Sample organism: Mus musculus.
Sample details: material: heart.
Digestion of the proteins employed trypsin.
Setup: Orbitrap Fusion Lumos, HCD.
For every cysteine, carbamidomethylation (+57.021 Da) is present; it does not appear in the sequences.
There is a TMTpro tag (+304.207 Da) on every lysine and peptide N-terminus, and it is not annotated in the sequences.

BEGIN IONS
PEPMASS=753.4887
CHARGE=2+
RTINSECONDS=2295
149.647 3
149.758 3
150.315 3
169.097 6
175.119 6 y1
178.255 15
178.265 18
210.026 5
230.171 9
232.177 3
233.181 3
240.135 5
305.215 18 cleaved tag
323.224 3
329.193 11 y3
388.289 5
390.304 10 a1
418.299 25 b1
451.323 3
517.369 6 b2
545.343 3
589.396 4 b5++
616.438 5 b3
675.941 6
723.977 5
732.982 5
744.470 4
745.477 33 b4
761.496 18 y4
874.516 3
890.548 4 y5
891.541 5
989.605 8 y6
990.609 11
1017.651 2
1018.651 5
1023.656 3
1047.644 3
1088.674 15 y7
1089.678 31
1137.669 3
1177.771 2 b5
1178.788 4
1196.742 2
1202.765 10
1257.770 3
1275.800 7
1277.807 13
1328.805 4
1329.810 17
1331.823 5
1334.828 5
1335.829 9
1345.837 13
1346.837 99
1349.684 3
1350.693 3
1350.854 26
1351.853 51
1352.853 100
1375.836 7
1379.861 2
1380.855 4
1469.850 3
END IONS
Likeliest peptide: IVVEKPGR
Estimated confidence: near certain
Precursor mass error: +2.8 ppm | Intensity explained: 23% | Bonds covered: 6 of 7 | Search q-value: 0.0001 | Protein: Titin (Ttn, A2ASS6) | Location: 13039-13046 | Species: Mus musculus | Residues the ladder does not order: P6-G7